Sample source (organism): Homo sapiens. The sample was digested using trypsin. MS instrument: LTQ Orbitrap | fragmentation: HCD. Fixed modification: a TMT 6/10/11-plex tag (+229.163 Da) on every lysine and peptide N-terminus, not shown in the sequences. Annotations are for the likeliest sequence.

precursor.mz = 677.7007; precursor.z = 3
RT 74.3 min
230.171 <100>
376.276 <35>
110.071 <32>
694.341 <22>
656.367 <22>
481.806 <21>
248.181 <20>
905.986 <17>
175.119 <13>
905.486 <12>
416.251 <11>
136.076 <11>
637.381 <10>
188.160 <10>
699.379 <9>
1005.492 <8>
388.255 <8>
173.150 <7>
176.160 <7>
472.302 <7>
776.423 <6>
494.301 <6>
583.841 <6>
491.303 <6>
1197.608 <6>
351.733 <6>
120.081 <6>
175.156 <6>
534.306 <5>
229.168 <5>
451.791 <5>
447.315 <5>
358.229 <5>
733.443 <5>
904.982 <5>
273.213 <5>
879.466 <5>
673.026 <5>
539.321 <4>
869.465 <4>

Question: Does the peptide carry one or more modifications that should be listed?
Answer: Yes, the following: oxidation on M5.

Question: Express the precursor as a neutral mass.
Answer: M = (m/z − 1.00728) × 3 = 2030.080 Da.

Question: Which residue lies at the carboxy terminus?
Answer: Lysine (K).

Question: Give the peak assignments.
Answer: y(1)+ = 376.276, y(2)+ = 491.303, y(4)++ = 481.806, y(5)++ = 539.321, b(1)+ = 416.251, b(3)+ = 694.341, b(6)-CH4SO+ = 1005.492, a(1)+ = 388.255, precursor-CH4SO+++ = 656.367, imm. Y = 136.076, whole tag = 230.171

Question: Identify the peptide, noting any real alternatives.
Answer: WYDLM(ox)DNKDK
Chance of being right: 99%